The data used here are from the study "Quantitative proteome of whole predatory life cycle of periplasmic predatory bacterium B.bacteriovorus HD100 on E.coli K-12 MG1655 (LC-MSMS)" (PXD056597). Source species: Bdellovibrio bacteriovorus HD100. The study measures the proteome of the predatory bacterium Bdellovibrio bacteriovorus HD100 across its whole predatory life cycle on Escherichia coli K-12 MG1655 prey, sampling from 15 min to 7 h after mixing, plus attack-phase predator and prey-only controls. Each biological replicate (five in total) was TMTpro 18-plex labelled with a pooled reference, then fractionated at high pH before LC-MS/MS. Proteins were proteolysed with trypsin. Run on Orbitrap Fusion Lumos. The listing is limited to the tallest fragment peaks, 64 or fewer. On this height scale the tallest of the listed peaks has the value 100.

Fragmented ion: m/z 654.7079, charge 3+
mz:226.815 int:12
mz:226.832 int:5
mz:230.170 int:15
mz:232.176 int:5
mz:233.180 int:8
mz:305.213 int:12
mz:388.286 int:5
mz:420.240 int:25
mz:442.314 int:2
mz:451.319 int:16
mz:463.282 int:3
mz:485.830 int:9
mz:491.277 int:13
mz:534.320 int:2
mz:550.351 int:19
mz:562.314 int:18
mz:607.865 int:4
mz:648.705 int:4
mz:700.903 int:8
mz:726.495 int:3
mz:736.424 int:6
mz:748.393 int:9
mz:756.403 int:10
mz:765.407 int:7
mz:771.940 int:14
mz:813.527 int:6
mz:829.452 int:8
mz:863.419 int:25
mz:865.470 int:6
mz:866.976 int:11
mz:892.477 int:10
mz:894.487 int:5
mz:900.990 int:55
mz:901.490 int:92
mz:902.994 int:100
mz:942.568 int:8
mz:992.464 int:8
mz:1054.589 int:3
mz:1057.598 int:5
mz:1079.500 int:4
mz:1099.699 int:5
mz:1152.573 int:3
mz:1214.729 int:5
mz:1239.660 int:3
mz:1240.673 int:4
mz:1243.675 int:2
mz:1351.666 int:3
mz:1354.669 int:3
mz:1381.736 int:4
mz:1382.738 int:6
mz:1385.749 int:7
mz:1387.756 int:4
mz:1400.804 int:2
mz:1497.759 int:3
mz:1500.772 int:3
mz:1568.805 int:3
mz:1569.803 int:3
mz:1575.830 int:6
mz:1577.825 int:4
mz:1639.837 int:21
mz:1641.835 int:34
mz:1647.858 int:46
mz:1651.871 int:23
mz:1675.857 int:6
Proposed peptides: {"[+304.2071]-DAAWDESK[+304.2071]K[+304.2071]": "99%"}
Modifications: a TMTpro tag on the N-terminus, a TMTpro tag on K8 and a TMTpro tag on K9
Calculated monoisotopic mass: 1961.1040 Da
From protein: L-glutamate gamma-semialdehyde dehydrogenase (putA, Q6MNK1)
Species: Bdellovibrio bacteriovorus
Residues whose order the peaks leave open: none
Ions assigned:
451.32 → y1
442.31 → y2++
485.83 → y3++
1099.70 → y4
550.35 → y4++
1214.73 → y5
607.87 → y5++
1400.80 → y6
700.90 → y6++
736.42 → y7++
771.94 → y8++
420.24 → b1
491.28 → b2
562.31 → b3
748.39 → b4
863.42 → b5
992.46 → b6
1079.50 → b7
756.40 → b8++
463.28 → a2
534.32 → a3
648.71 → parent-H2O+++
305.21 → cleaved tag